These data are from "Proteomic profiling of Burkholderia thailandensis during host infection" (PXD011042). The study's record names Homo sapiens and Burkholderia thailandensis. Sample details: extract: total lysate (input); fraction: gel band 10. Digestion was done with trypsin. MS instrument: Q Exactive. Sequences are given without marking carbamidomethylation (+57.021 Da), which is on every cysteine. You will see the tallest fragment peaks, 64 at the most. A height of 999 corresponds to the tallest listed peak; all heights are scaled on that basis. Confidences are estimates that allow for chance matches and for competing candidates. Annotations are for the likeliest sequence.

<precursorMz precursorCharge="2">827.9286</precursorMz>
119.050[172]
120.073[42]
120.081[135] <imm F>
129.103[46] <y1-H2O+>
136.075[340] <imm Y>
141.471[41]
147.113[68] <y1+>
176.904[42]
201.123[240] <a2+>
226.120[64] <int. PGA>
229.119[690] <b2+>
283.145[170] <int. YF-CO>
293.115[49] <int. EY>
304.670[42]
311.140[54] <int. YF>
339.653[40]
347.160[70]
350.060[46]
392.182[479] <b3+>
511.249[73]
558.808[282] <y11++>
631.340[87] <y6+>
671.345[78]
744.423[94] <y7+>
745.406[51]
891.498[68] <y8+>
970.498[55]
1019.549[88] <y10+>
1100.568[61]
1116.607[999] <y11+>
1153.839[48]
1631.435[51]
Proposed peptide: VEYFPGAFLNAALDK (confidence 99%)
Intensity explained: 81% | Bonds covered: 8 of 14 | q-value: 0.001 | Taxon: Burkholderia thailandensis | Precursor neutral mass: 1653.843 Da